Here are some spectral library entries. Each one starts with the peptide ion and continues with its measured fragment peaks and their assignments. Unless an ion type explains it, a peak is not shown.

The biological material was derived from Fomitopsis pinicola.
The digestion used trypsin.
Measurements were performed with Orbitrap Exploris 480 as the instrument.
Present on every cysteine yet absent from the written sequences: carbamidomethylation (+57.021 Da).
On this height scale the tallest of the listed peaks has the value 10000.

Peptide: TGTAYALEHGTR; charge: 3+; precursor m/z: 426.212
<pre>
(131.0816, 3174) <a2>
(136.0752, 10000) <Imm-Y>
(141.0667, 2299) <b2-H2O>
(158.0923, 4902) <y1-NH3>
(159.0763, 7625) <b2>
(175.1181, 8906) <y1>
(235.6274, 1932) <y4²⁺>
(333.1883, 3117) <y3>
(392.2070, 2909) <y7²⁺>
(470.2461, 6230) <y4>
(473.7404, 5547) <y8²⁺>
(599.2863, 6137) <y5>
(712.3786, 8456) <y6>
(783.4081, 8100) <y7>
(946.4765, 3609) <y8>
</pre>
Assignment confidence: high, 90%

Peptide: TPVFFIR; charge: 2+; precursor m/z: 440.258
<pre>
(171.1129, 2802) <a2>
(175.1187, 1733) <y1>
(199.1071, 2122) <b2>
(288.2032, 1366) <y2>
(389.7366, 2039) <y6²⁺>
(435.2750, 1396) <y3>
(582.3391, 10000) <y4>
(681.4137, 6754) <y5>
(778.4722, 2301) <y6>
</pre>
Assignment confidence: very high, 99%

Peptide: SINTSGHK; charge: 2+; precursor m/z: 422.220
<pre>
(129.1024, 1693) <y1-H2O>
(130.0866, 608) <y1-NH3>
(147.1127, 909) <y1>
(167.0937, 166) <internal GH-CO>
(173.1287, 10000) <a2>
(195.0883, 258) <internal GH>
(201.1236, 1327) <b2>
(266.1599, 191) <y2-H2O>
(282.1177, 167) <internal SGH>
(284.1727, 327) <y2>
(322.1610, 185) <y6²⁺>
(341.1924, 308) <y3>
(428.2266, 549) <y4>
(511.2676, 137) <y5-H2O>
(529.2722, 742) <y5>
(625.3063, 673) <y6-H2O>
(626.2954, 890) <y6-NH3>
(643.3167, 3354) <y6>
</pre>
Assignment confidence: very high, 99%